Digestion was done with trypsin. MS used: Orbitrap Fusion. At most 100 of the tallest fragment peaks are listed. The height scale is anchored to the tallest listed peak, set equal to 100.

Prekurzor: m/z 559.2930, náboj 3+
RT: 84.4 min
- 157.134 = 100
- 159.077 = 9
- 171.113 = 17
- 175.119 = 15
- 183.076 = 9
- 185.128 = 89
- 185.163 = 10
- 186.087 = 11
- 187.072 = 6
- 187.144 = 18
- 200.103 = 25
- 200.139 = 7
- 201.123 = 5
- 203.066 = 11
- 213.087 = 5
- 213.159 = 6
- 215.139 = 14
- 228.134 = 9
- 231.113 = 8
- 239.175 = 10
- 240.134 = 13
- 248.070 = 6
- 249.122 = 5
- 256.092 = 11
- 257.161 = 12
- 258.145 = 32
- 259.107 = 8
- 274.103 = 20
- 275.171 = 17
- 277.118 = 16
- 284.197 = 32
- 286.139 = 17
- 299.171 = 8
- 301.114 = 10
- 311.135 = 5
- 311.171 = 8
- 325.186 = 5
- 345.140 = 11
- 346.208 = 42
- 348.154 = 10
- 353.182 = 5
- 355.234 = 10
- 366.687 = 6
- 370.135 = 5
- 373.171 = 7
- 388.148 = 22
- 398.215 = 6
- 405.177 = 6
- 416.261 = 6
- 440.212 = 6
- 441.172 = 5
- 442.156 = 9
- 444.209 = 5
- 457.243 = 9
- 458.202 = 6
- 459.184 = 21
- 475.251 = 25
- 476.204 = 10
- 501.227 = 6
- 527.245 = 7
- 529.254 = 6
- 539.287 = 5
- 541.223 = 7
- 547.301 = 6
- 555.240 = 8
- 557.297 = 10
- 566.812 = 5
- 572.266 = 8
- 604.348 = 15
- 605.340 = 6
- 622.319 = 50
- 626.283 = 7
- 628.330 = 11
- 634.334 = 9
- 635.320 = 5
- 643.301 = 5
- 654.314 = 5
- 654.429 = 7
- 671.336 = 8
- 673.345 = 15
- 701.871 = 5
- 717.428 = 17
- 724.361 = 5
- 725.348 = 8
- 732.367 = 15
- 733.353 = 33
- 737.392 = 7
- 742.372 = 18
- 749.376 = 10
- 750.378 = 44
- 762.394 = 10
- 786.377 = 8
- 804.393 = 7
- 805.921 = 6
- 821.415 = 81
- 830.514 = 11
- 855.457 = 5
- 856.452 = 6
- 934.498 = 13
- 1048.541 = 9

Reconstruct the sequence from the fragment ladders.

The precursor m/z of 559.2930 at charge 3+ translates to a neutral mass of 1674.857 Da.

y ladder as read from the C-terminus, with water plus a proton (19.018) as the base:
y2 275.171: +256.153 = a gap that may be K + Q (this step gives no order)
y3 346.208: +71.037 = A
y4 475.251: +129.043 = E
y5 622.319: +147.068 = F
y6 750.378: +128.059 = Q
y7 821.415: +71.037 = A
y8 934.498: +113.083 = L/I
y9 1048.541: +114.043 = N
What remains between the final y ion and the whole peptide (MH+)? 627.32 = an open gap

b series | from N-terminus | start H+ (1.007):
b2 185.128: +184.121 = a gap that may be A + L/I (this step gives no order)
b3 284.197: +99.069 = V
b4 355.234: +71.037 = A
b6 557.297: +202.063 = a gap that may be A + M, or D + S (this step gives no order)
b7 628.330: +71.033 = A
b8 742.372: +114.042 = N
b9 855.457: +113.085 = L/I

Sequence with mass gaps: <184.121>VA<202.063>ANLAQFEA<256.153>. I and L are not distinguished.

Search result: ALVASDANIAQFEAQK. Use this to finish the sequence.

184.121 = AL (calculated 184.121)
202.063 = SD (calculated 202.059)
256.153 = QK (calculated 256.154)
The whole peptide comes to 1674.858 Da, against 1674.857 measured.

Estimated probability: 99%
Fragment annotation: 157.134 (a2+), 159.077 (int. AS), 171.113 (int. VA), 185.128 (b2+), 185.163 (int. LV-CO), 186.087 (int. AN), 187.072 (int. DA), 200.103 (int. AQ), 200.139 (int. NI-CO), 203.066 (int. SD), 213.159 (int. LV), 228.134 (int. NI), 249.122 (int. FE-CO), 256.092 (int. ASD-H2O), 257.161 (y2-H2O+), 258.145 (y2-NH3+), 259.107 (int. FE-H2O), 274.103 (int. ASD), 275.171 (y2+), 277.118 (int. FE), 284.197 (b3+), 299.171 (int. ANI), 301.114 (int. DAN), 345.140 (int. ASDA), 346.208 (y3+), 348.154 (int. FEA), 355.234 (b4+), 366.687 (y6-H2O++), 373.171 (int. VASD), 388.148 (int. SDAN), 405.177 (int. QFE), 457.243 (y4-H2O+), 475.251 (y4+), 539.287 (b6-H2O+), 557.297 (b6+), 622.319 (y5+), 628.330 (b7+), 724.361 (b8-H2O+), 725.348 (b8-NH3+), 732.367 (y6-H2O+), 733.353 (y6-NH3+), 742.372 (b8+), 750.378 (y6+), 804.393 (y7-NH3+), 821.415 (y7+), 855.457 (b9+), 934.498 (y8+), 1048.541 (y9+)
Looks chimeric with: RVTMGQLEQSMIQR, 3+, precursor 559.62. Ions: 175.119 (y1+), 416.261 (y3+), 547.301 (y4+), 634.334 (y5+), 673.345 (b6+), 762.394 (y6+)